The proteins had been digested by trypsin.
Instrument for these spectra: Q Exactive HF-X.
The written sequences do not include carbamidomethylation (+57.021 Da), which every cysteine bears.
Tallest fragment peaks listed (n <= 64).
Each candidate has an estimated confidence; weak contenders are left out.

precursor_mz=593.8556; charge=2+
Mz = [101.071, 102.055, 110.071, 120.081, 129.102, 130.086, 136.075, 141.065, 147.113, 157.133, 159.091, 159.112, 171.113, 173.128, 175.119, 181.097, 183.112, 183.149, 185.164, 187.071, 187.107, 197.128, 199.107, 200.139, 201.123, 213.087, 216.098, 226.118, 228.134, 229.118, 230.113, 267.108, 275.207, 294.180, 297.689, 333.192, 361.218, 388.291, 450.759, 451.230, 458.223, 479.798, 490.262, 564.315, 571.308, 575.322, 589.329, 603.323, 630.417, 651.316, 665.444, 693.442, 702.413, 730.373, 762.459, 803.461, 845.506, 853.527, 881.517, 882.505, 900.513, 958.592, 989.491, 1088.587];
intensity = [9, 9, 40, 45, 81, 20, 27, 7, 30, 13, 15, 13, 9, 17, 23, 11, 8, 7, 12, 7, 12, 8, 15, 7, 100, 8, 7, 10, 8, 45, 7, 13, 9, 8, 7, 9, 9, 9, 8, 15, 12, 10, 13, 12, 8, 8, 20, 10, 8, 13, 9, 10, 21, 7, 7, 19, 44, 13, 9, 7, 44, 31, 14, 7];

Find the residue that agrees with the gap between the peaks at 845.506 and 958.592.
Observed difference: 113.086. Matching residue: leucine or isoleucine (L/I). Residue mass: 113.084.

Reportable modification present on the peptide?
No, none to report.

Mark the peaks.
y1: 147.113
y2: 275.207
y3: 388.291
y5: 630.417
y7: 845.506
y8: 958.592
y8^2: 479.798
b2: 229.118
y1-H2O: 129.102
y1-NH3: 130.086
a2: 201.123
int. SQLE: 458.223
immonium Q: 101.071
immonium E: 102.055

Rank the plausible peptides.
DILSQLEIKK - 99%

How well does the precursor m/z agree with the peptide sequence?
theoretical_mz=593.8557; error=-0.2 ppm.

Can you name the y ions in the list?
y1, y2, y3, y5, y7 and y8.